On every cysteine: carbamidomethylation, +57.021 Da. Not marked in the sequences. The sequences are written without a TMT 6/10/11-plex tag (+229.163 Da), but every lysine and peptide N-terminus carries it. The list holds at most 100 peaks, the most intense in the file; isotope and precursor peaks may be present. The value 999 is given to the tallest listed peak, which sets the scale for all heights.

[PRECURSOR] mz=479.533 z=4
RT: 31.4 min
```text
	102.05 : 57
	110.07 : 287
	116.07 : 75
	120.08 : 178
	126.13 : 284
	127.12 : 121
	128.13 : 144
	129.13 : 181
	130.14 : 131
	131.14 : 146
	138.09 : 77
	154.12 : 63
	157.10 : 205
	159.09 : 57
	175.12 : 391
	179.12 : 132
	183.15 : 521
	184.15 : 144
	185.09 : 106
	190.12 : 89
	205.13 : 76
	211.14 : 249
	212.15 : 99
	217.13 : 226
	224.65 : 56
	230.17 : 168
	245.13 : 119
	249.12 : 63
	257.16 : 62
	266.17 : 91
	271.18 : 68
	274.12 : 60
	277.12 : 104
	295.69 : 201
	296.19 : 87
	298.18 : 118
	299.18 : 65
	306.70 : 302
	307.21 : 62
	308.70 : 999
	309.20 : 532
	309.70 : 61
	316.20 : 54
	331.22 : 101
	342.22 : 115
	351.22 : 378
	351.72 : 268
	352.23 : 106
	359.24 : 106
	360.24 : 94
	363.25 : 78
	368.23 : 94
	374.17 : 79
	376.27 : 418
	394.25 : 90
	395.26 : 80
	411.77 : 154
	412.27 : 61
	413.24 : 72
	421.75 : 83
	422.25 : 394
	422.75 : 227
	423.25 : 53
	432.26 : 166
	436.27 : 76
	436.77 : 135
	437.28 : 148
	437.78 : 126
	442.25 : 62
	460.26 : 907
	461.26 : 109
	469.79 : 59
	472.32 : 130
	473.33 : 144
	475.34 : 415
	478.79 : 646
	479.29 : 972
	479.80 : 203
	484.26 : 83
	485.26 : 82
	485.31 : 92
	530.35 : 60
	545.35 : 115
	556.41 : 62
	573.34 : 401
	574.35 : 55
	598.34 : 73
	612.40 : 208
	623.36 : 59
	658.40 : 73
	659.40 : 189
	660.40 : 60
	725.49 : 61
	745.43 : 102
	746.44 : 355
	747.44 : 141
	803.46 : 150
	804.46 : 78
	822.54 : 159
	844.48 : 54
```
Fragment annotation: 376.27 is y(1), 475.34 is y(2), 612.40 is y(3), 306.70 is y(3) 2+, 725.49 is y(4), 363.25 is y(4) 2+, 822.54 is y(5), 411.77 is y(5) 2+, 485.31 is y(6) 2+, 623.36 is y(8) 2+, 331.22 is b(1), 460.26 is b(2), 573.34 is b(3), 442.25 is b(2)-H2O, 432.26 is a(2), 545.35 is a(3), 374.17 is internal-PFE, 102.05 is imm. E, 110.07 is imm. H, 120.08 is imm. F, 230.17 is intact tag, 126.13 is tag reporter, 127.12 is tag reporter, 128.13 is tag reporter, 129.13 is tag reporter, 130.14 is tag reporter, 131.14 is tag reporter, 307.21 is y(3) 2+ isotope, 412.27 is y(5) 2+ isotope, 461.26 is b(2) isotope, 574.35 is b(3) isotope
Possible sequences:
* TEIPFEFPLHVK (confidence 0.99)
Chemical formula: C87[13C]8H145N17[15N]2O22 | Calculated mass: 1914.1021 Da | Intensity explained: 33% | Bonds covered: 10 of 11 | Organism: Gallus gallus | Measured neutral mass: 1914.103 Da | Residues whose order the peaks leave open: F5-E6

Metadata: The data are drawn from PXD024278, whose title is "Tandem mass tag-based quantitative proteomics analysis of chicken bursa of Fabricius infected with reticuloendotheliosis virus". The sample was prepared from Gallus gallus. The study examines how reticuloendotheliosis virus infection changes the proteome of the chicken bursa of Fabricius over time. Uninfected control chickens were compared with chickens 7, 14, 21 and 28 days after intraperitoneal infection, three chickens per group, using TMT labelling with all groups pooled in each multiplexed set. Sample conditions: strain: specific-pathogen-free chicken; material: bursa of Fabricius; fraction: 8. Protease used: trypsin. MS instrument: Q Exactive Plus | fragmentation: HCD.